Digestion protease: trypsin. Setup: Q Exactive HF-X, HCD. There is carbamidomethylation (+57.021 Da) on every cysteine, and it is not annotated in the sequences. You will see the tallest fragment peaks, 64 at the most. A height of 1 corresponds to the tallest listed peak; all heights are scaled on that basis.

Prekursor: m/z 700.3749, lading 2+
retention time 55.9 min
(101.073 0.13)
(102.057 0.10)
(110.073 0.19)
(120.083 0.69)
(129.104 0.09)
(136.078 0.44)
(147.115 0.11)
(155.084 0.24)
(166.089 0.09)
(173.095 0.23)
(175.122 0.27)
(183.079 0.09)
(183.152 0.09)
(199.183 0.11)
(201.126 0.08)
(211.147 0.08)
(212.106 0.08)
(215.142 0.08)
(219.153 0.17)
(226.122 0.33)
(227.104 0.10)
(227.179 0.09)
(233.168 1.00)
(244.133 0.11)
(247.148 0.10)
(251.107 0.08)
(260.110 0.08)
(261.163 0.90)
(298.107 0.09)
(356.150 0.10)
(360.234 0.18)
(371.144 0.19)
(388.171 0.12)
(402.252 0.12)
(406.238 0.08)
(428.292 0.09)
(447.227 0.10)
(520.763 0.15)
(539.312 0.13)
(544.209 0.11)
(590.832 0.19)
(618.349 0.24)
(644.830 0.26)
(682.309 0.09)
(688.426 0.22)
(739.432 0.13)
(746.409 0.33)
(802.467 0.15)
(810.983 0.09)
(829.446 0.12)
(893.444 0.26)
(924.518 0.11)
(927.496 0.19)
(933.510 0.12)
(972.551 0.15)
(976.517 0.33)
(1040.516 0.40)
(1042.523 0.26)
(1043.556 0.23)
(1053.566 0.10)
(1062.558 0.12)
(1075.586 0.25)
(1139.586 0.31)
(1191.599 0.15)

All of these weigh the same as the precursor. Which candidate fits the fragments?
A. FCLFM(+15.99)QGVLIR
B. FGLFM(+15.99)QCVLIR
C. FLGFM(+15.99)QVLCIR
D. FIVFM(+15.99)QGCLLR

D, namely FIVFM(+15.99)QGCLLR. b and y ions matched: 1 for A, 1 for B, 3 for C and 10 for D.

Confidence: 0.99
Peaks accounted for: Q immonium (101.073) | F immonium (120.083) | y(1) (175.122) | a(2) (233.168) | b(2) (261.163) | b(3) (360.234) | y(7)^2 (447.227) | y(8)^2 (520.763) | y(5) (618.349) | y(6) (746.409) | y(7)-64 (829.446) | y(7) (893.444) | y(8)-64 (976.517) | y(8) (1040.516) | y(9)-64 (1075.586) | y(9) (1139.586)
Looks chimeric with: LPEEMNPFLGVR/2 at m/z 701.37, with b(2) (211.147) | y(6) (688.426) | y(7) (802.467) | y(8) (933.510) | y(9) (1062.558) | y(10) (1191.599)